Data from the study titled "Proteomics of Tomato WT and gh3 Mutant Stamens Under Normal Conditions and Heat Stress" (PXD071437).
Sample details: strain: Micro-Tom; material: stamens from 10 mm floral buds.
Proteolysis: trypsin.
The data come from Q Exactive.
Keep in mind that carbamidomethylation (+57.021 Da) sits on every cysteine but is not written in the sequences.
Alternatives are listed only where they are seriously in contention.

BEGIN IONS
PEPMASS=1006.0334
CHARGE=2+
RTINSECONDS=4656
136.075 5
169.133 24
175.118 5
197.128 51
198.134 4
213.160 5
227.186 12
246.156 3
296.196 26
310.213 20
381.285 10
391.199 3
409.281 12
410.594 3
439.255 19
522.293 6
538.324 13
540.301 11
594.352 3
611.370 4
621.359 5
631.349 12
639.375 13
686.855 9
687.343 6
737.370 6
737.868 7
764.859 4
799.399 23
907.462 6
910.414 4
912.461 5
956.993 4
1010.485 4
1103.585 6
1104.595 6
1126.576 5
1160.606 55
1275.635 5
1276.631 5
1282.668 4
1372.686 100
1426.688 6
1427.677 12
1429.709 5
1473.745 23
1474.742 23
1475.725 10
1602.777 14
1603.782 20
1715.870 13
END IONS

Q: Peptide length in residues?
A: Length: 19 residues.

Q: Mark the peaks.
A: 175.12 (y1+ +R) | 246.16 (y2+ +A) | 631.35 (y6+) | 907.46 (y8+ +FE) | 1103.59 (y10+ +PV) | 1160.61 (y11+ +G) | 1275.64 (y12+ +D) | 1372.69 (y13+ +P) | 1473.75 (y14+ +T) | 737.37 (y14++) | 1602.78 (y15+ +E) | 1715.87 (y16+ +L) | 197.13 (b2+ +VP) | 296.20 (b3+ +V) | 409.28 (b4+ +L) | 538.32 (b5+ +E) | 639.38 (b6+ +T) | 1104.60 (b11+) | 621.36 (b6-H2O+) | 169.13 (a2+) | 381.29 (a4+) | 213.16 (VL internal) | 310.21 (PVL internal) | 439.26 (PVLE internal) | 540.30 (PVLET internal) | 737.87 (y14++ iso1) | 1276.63 (y12+ iso1) | 1474.74 (y14+ iso1) | 1603.78 (y15+ iso1)

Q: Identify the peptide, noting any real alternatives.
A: VPVLETPDGPVFESNAIAR - confident, 99%

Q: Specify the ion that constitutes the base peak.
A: What appears at m/z 1372.686 is y13+, namely the last 13 residues (PDGPVFESNAIAR), charge 1+.

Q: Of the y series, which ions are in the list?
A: y1, y2, y6, y8, y10, y11, y12, y13, y14, y15 and y16.

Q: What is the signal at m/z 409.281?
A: It is b4+ at m/z 409.281: the first 4 residues (VPVL), charge 1+.